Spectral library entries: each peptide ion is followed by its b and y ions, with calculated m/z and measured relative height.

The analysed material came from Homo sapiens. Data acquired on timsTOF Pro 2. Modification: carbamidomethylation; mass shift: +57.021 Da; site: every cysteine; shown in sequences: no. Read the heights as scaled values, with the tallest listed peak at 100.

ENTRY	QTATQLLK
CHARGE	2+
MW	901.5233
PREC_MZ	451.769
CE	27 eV
         m/z       height   assignment
======================================
     260.197           76           y2
     301.151           58           b3
     373.281           71           y3
     402.198           79           b4
     501.340           71           y4
     602.387           75           y5
     673.424          100           y6
     774.472           88           y7
//

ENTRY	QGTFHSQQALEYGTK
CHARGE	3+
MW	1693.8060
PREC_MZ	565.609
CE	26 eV
         m/z       height   assignment
======================================
     305.182           53           y3
     355.690           50         y6++
     393.680           65         b7++
     455.237           43         y8++
     468.245           68           y4
     493.228           64         b9++
     562.783           66        y10++
     597.288           33           y5
     631.312           51        y11++
     658.294           23           b6
     704.846            9        y12++
     710.372          100           y6
     724.334           15        b13++
     755.370           38        y13++
     781.409           41           y7
     783.881           46        y14++
     909.468           26           y8
    1037.526           18           y9
//

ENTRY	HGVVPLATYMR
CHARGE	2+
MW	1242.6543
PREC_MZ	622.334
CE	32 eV
         m/z       height   assignment
======================================
     294.156           12           b3
     393.224           82           b4
     469.223           51           y3
     570.270           64           y4
     603.361           39           b6
     641.308           18           y5
     754.392           31           y6
     775.446           67           b8
     851.444           98           y7
     938.509           38           b9
     950.513          100           y8
    1049.581           36           y9
    1069.550           66          b10
    1106.603           45          y10
//

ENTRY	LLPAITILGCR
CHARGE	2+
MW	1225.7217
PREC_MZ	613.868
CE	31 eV
         m/z       height   assignment
======================================
     392.171           28           y3
     505.255           53           y4
     609.397           60           b6
     618.339           18           y5
     719.387          100           y6
     832.471           31           y7
     903.508           52           y8
    1000.561           62           y9
//

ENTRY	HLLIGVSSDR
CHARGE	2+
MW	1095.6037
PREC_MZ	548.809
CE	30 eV
         m/z       height   assignment
======================================
     251.150           31           b2
     364.234           23           b3
     377.178           10           y3
     464.210           10           y4
     477.318           11           b4
     563.278           14           y5
     620.300           44           y6
     633.408           13           b6
     733.384           48           y7
     846.468          100           y8
     922.499           11           b9
     959.552           12           y9
//

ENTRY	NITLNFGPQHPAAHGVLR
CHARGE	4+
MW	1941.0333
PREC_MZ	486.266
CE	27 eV
         m/z       height   assignment
======================================
     362.217           81         y7++
     387.271           61           y3
     444.293           76           y4
     581.352           53           y5
     591.828          100        y11++
     620.339           67        y12++
     652.389           67           y6
     693.873           48        y13++
     723.426           54           y7
     750.895          100        y14++
     820.479           65           y8
     957.538           32           y9
//

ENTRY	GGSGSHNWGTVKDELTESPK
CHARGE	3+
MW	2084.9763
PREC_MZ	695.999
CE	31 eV
         m/z       height   assignment
======================================
     483.195           72           b6
     523.772           85         y9++
     561.288           49           y5
     584.778           66        b12++
     597.238           80           b7
     623.830           83        y11++
     642.292           85        b13++
     652.341           25        y12++
     674.372           37           y6
     706.813           99        b14++
     763.355           49        b15++
     783.317           40           b8
     803.415           47           y7
     813.879           56        b16++
     918.441           77           y8
     921.916           63        b18++
     941.386          100          b10
     942.958           53        y17++
     986.474           61        y18++
    1014.985           42        y19++
    1040.454           36          b11
    1046.536           30           y9
    1145.605           69          y10
    1303.674           41          y12
//